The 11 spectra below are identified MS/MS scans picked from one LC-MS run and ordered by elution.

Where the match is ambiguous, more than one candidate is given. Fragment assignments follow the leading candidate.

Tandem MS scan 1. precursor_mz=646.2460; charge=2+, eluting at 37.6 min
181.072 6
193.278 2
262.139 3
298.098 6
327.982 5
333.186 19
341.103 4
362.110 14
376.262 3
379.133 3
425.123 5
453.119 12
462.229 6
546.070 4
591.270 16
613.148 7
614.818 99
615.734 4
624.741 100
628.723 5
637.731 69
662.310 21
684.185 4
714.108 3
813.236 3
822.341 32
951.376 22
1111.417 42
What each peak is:
* 181.072 = b1
* 333.186 = y3
* 341.103 = b2
* 462.229 = y4
* 591.270 = y5
* 637.731 = precursor-NH3^2
* 662.310 = y6
* 822.341 = y7
* 951.376 = y8
* 1111.417 = y9
Leading candidate: [Carbamyl]-HC[Carbamidomethyl]EC[Carbamidomethyl]AEEGTR
Probability: 99%
Close rivals: nothing close
Calculated monoisotopic mass: 1290.4717 Da
Error: +4.4 ppm
Organism: Homo sapiens
Precursor neutral mass: 1290.477 Da

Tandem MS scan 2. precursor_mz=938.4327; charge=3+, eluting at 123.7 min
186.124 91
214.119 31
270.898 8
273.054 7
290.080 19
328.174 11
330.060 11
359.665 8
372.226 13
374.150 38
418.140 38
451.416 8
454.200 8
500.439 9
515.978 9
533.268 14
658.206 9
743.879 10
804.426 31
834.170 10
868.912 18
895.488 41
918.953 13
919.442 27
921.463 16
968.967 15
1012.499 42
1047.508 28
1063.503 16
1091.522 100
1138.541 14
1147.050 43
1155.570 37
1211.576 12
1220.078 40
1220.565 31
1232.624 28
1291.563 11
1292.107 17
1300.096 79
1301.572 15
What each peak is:
* 186.124 = a2
* 214.119 = b2
* 290.080 = C[Carbamidomethyl]E internal
* 374.150 = b3
* 418.140 = C[Carbamidomethyl]EQ internal
* 533.268 = y4
* 804.426 = y7
* 868.912 = y15^2
* 919.442 = y8
* 968.967 = y17^2
* 1012.499 = y18^2
* 1047.508 = y9
* 1091.522 = y20^2
* 1147.050 = y21-NH3^2
* 1155.570 = y21^2
* 1211.576 = y22-NH3^2
* 1220.078 = y22^2
* 1232.624 = y11
* 1291.563 = y23-NH3^2
* 1300.096 = y23^2
Leading candidate: NVC[Carbamidomethyl]EQGTSTVDQNFGKQDATVQTER via the M+1 peak
Probability: 90%
Close rivals: nothing close
Calculated monoisotopic mass: 2811.2730 Da
Organism: Homo sapiens
Precursor neutral mass: 2812.276 Da (M+1 peak)

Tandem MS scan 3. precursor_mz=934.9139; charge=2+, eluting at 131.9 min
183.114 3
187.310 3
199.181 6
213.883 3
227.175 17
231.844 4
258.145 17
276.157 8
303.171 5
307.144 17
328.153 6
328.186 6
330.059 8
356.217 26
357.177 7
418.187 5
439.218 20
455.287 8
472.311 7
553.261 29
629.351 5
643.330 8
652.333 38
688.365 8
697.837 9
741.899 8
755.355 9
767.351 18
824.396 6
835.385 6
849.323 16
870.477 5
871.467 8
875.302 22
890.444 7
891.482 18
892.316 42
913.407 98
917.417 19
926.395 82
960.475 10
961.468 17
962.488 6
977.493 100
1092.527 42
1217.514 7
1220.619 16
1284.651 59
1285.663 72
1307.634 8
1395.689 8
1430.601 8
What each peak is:
* 258.145 = y2-H2O
* 276.157 = y2
* 328.186 = IDV internal
* 439.218 = y3
* 553.261 = y4
* 652.333 = y5
* 697.837 = y12^2
* 755.355 = y13^2
* 767.351 = y6
* 875.302 = b9-NH3
* 892.316 = b9
* 926.395 = precursor-NH3^2
* 960.475 = y8-NH3
* 977.493 = y8
* 1092.527 = y9
* 1217.514 = b12
* 1220.619 = y10
* 1307.634 = y11
* 1430.601 = b14
Leading candidate: [Carbamyl]-GGSDDSSKDPIDVNYEK
Probability: 99%
Close rivals: nothing close
Calculated monoisotopic mass: 1867.8072 Da
Error: +3.2 ppm
Organism: Homo sapiens
Precursor neutral mass: 1867.813 Da

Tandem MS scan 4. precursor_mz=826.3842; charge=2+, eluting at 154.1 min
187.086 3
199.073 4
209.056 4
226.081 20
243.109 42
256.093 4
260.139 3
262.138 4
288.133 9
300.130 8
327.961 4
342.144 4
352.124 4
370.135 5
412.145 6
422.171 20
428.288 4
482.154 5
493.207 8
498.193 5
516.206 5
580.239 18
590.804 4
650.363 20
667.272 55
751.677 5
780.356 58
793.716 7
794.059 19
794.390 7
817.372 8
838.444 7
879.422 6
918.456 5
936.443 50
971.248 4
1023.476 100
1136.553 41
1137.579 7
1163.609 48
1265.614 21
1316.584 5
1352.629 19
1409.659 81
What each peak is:
* 226.081 = b2-NH3
* 243.109 = b2
* 262.138 = y2
* 300.130 = b3
* 370.135 = b4-NH3
* 422.171 = y3
* 493.207 = y4
* 498.193 = b5-H2O
* 516.206 = b5
* 580.239 = y5
* 667.272 = y6
* 780.356 = y7
* 817.372 = precursor-H2O^2
* 879.422 = y8
* 936.443 = y9
* 1023.476 = y10
* 1136.553 = y11
* 1265.614 = y12
* 1352.629 = y13
* 1409.659 = y14
Leading candidate: NQGSELSGVISSAC[Carbamidomethyl]DK
Probability: 99%
Close rivals: nothing close
Calculated monoisotopic mass: 1650.7519 Da
Error: +1.2 ppm
Organism: Homo sapiens
Precursor neutral mass: 1650.754 Da

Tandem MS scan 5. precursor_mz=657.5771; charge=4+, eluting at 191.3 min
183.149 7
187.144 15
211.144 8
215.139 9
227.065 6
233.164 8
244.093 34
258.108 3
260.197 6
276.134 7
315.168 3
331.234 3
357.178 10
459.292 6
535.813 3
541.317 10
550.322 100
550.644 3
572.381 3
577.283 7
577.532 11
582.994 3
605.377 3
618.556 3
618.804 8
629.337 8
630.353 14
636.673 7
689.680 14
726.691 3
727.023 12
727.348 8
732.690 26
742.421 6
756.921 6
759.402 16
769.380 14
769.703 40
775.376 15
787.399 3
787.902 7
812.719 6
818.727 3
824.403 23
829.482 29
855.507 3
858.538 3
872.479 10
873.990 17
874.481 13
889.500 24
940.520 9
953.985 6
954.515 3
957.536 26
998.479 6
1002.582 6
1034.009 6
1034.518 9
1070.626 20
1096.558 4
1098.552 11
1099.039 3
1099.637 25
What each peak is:
* 315.168 = y6^2
* 550.644 = y15^3
* 582.994 = y16^3
* 605.377 = y11^2
* 618.556 = y21^4
* 618.804 = y21^4 iso1
* 629.337 = y6
* 689.680 = y18^3
* 732.690 = y19^3
* 742.421 = y7
* 756.921 = y14^2
* 775.376 = y20^3
* 824.403 = y21^3
* 855.507 = y8
* 873.990 = y16^2
* 953.985 = y17^2
* 1034.009 = y18^2
* 1034.518 = y18^2 iso1
* 1098.552 = y19^2
Leading candidate: [Carbamyl]-LFQEC[Carbamidomethyl]C[Carbamidomethyl]PHSTDRVVLIGGKPDR
Probability: 99%
Close rivals: nothing close
Calculated monoisotopic mass: 2626.2744 Da
Error: +1.9 ppm
Organism: Homo sapiens
Precursor neutral mass: 2626.279 Da

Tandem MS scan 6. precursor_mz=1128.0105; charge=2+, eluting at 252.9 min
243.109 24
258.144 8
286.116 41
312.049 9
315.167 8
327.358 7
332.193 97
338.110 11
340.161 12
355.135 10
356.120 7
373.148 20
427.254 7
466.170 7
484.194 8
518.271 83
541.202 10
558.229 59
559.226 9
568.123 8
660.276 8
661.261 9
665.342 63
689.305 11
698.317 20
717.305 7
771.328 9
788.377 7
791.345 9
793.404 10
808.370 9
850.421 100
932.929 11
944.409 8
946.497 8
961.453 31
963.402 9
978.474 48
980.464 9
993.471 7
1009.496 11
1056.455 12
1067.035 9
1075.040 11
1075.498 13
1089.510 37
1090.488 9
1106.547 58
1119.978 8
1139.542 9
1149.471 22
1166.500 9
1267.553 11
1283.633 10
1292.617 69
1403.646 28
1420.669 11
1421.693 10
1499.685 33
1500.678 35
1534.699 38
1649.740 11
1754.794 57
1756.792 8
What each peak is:
* 243.109 = NQ internal
* 258.144 = y2-NH3
* 286.116 = b2
* 315.167 = y3-NH3
* 332.193 = y3
* 355.135 = b3-H2O
* 356.120 = b3-NH3
* 373.148 = b3
* 518.271 = y4
* 541.202 = b5-NH3
* 558.229 = b5
* 665.342 = y5
* 793.404 = y6
* 850.421 = y7
* 961.453 = y8-NH3
* 963.402 = b8
* 978.474 = y8
* 1089.510 = y9-NH3
* 1106.547 = y9
* 1149.471 = b9
* 1292.617 = y10
* 1403.646 = y11-NH3
* 1420.669 = y11
* 1534.699 = y12
* 1754.794 = y14
Leading candidate: [Carbamyl]-NQSQGYNQWQQGQFWGQK
Probability: 99%
Close rivals: nothing close
Calculated monoisotopic mass: 2253.9940 Da
Error: +5.5 ppm
Organism: Homo sapiens
Precursor neutral mass: 2254.006 Da

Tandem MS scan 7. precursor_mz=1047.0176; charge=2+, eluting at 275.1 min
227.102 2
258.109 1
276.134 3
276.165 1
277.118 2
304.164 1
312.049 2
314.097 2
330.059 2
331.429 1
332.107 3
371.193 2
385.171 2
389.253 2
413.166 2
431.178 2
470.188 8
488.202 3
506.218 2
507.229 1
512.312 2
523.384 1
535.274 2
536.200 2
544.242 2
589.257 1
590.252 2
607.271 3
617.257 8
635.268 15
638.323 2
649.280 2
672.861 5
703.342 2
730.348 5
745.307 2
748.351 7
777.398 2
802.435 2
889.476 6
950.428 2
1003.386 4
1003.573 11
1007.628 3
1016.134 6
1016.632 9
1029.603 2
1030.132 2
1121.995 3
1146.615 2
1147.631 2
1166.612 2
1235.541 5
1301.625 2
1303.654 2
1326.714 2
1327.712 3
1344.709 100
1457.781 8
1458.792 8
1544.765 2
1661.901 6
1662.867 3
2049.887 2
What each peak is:
* 276.165 = y2
* 304.164 = VGF internal
* 314.097 = b3-H2O
* 332.107 = b3
* 389.253 = y3
* 413.166 = b4-H2O
* 431.178 = b4
* 470.188 = b5-H2O
* 488.202 = b5
* 607.271 = a6
* 617.257 = b6-H2O
* 635.268 = b6
* 672.861 = y13^2
* 730.348 = b7-H2O
* 748.351 = b7
* 802.435 = y7
* 889.476 = y8
* 1146.615 = y11
* 1326.714 = y13-H2O
* 1327.712 = y13-H2O iso1
* 1344.709 = y13
* 1457.781 = y14
* 1458.792 = y14 iso1
* 1661.901 = y16
Leading candidate: ESDVGFIPTSGLSGENLITR via the M+1 peak
Probability: 90%
Close rivals: nothing close
Calculated monoisotopic mass: 2091.0484 Da
Organism: Homo sapiens
Precursor neutral mass: 2092.021 Da (M+1 peak)

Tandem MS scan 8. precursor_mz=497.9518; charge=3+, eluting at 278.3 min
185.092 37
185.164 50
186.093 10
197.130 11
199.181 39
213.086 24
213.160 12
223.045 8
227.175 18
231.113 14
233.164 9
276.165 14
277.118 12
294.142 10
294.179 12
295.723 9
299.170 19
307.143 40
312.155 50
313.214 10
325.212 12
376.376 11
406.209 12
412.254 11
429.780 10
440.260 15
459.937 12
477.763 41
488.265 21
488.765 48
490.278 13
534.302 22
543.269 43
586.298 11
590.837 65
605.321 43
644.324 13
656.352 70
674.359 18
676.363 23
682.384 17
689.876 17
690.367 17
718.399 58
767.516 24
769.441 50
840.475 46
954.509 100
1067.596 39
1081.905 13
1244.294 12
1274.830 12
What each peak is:
* 185.092 = a2
* 185.164 = VI-CO internal
* 197.130 = PV internal
* 199.181 = IL-CO internal
* 213.086 = b2
* 213.160 = VI internal
* 227.175 = IL internal
* 294.142 = b3-H2O
* 299.170 = LNA internal
* 307.143 = y2
* 312.155 = b3
* 406.209 = y3
* 412.254 = ILNA internal
* 477.763 = y8^2
* 534.302 = y9^2
* 543.269 = y4
* 590.837 = y10^2
* 656.352 = y5
* 769.441 = y6
* 840.475 = y7
* 954.509 = y8
* 1067.596 = y9
Leading candidate: DPVILNALLHVC[Carbamidomethyl]K
Probability: 99%
Close rivals: nothing close
Calculated monoisotopic mass: 1490.8279 Da
Error: +3.8 ppm
Organism: Homo sapiens
Precursor neutral mass: 1490.834 Da

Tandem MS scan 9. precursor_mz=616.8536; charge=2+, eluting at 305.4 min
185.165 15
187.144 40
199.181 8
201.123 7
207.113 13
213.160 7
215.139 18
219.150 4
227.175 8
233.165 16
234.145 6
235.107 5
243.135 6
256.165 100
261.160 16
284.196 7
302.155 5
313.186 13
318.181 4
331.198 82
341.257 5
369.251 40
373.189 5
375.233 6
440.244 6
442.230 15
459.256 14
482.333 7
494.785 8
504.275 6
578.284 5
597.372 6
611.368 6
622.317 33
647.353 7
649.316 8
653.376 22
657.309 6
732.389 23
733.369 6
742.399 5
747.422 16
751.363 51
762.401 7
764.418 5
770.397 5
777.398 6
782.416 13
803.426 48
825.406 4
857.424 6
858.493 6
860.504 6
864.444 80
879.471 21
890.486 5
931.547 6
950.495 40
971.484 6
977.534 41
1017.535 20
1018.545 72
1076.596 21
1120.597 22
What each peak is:
* 185.165 = VI-CO internal
* 199.181 = IL-CO internal
* 213.160 = VI internal
* 215.139 = LE-CO internal
* 227.175 = IL internal
* 234.145 = y2
* 243.135 = LE internal
* 256.165 = b2
* 313.186 = y3-H2O
* 331.198 = y3
* 341.257 = a3
* 369.251 = b3
* 442.230 = y4-NH3
* 459.256 = y4
* 482.333 = b4
* 622.317 = y5
* 751.363 = y6
* 864.444 = y7
* 977.534 = y8
* 1076.596 = y9
Leading candidate: [Carbamyl]-IVILEYQPSK
Probability: 99%
Close rivals: nothing close
Calculated monoisotopic mass: 1231.6812 Da
Error: +9.2 ppm
Organism: Homo sapiens
Precursor neutral mass: 1231.693 Da

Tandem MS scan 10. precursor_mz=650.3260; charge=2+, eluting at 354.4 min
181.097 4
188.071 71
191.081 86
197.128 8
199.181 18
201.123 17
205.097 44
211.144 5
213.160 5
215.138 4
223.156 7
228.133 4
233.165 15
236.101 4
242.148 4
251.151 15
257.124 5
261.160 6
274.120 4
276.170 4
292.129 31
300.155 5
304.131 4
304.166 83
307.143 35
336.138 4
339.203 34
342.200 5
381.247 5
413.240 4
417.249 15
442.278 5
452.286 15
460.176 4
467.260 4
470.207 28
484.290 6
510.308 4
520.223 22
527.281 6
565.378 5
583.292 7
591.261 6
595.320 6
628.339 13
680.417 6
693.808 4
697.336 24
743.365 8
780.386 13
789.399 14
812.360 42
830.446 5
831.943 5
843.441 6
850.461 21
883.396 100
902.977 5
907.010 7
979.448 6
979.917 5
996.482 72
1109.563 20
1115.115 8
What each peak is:
* 191.081 = b1
* 228.133 = NL internal
* 276.170 = a2
* 300.155 = LAD internal
* 304.166 = b2
* 307.143 = y2
* 413.240 = LLAD internal
* 417.249 = b3
* 470.207 = y3
* 583.292 = y4
* 697.336 = y5
* 812.360 = y6
* 830.446 = b7
* 883.396 = y7
* 979.448 = y8-NH3
* 996.482 = y8
* 1109.563 = y9
Leading candidate: [Carbamyl]-FLLADNLYC[Carbamidomethyl]K
Probability: 99%
Close rivals: nothing close
Calculated monoisotopic mass: 1298.6329 Da
Error: +3.5 ppm
Organism: Homo sapiens
Precursor neutral mass: 1298.637 Da

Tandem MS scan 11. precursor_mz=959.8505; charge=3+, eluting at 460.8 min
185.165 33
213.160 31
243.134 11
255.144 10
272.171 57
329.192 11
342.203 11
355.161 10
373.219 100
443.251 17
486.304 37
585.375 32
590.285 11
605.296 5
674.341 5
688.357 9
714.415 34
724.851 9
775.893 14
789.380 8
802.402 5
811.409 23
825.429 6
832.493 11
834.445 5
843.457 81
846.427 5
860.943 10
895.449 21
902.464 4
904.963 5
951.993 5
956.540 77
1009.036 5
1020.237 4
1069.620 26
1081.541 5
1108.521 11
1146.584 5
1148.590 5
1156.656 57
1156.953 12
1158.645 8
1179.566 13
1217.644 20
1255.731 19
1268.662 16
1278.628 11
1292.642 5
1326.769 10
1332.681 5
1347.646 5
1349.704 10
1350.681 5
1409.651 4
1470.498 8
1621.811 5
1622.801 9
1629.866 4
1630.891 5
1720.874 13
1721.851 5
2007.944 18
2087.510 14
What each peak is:
* 185.165 = a2
* 213.160 = b2
* 243.134 = LE internal
* 255.144 = y2-NH3
* 272.171 = y2
* 342.203 = b3
* 355.161 = PQE internal
* 373.219 = y3
* 443.251 = b4
* 486.304 = y4
* 585.375 = y5
* 714.415 = y6
* 775.893 = b14^2
* 802.402 = b15-H2O^2
* 811.409 = b15^2
* 843.457 = y7
* 860.943 = b16^2
* 895.449 = b17-H2O^2
* 951.993 = b18-H2O^2
* 956.540 = y8
* 1009.036 = b19-NH3^2
* 1069.620 = y9
* 1146.584 = b21^2
* 1148.590 = b10
* 1156.656 = y10
* 1217.644 = y22^2
* 1255.731 = y11
* 1326.769 = y12
* 1332.681 = y24^2
* 1621.811 = b15
* 1622.801 = b15 iso1
* 1629.866 = y15
* 1720.874 = b16
Leading candidate: VLETPQEIHTVSSEAVSLLEEVITPR via the M+1 peak
Probability: 90%
Close rivals: nothing close
Calculated monoisotopic mass: 2875.5179 Da
Organism: Homo sapiens
Precursor neutral mass: 2876.530 Da (M+1 peak)

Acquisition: Species: Homo sapiens. Sample conditions: material: cell lysate tryptic digest; method: 1D RP UHPLC-MS/MS, 480 min gradient. Proteolysis: trypsin. Fragmentation: HCD.